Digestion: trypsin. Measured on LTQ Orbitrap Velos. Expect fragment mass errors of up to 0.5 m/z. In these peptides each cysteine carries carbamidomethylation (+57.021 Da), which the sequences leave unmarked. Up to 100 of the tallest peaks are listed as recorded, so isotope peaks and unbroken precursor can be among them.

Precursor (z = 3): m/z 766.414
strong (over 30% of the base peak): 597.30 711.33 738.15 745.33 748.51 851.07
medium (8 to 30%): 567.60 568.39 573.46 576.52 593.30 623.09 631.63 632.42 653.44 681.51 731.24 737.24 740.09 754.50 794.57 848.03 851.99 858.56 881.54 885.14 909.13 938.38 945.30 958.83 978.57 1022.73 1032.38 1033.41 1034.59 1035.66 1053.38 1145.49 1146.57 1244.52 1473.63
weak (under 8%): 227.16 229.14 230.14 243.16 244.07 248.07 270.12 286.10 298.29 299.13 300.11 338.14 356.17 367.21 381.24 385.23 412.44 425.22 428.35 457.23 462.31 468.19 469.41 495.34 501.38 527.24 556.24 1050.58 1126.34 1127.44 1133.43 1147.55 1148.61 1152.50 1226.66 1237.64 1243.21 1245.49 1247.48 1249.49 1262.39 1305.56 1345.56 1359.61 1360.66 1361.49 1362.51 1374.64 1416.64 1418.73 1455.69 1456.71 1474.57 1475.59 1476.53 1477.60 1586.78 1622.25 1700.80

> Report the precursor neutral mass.
Mass (neutral) 2296.220 Da, computed as (m/z − 1.00728) × 3.

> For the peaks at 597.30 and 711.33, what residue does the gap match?
It works out to 114.03, which fits asparagine (N) (residue mass 114.04).

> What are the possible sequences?
LLLEVTYEAIVDGGINPDSLR(+10) (99%)

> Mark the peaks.
b2 227.16; y2 298.29; y6^2+ 356.17; y3-18 367.21; y3 385.23; b4 469.41; y10^2+ 527.24; b10^2+ 573.46; y11^2+ 576.52; y5 597.30; b11^2+ 623.09; y6 711.33; b14^2+ 737.24; b16^2+ 851.07; y8 881.54; y9 938.38; b9 1032.38; b9 M+1 1033.41; y10 1053.38; b10 1145.49; b10 M+1 1146.57; y11 1152.50; b11-18 1226.66; b11 1244.52; b11 M+1 1245.49; b12 1359.61; b12 M+1 1360.66; b13 1416.64; b14 1473.63; b14 M+1 1474.57; b15 1586.78; b16 1700.80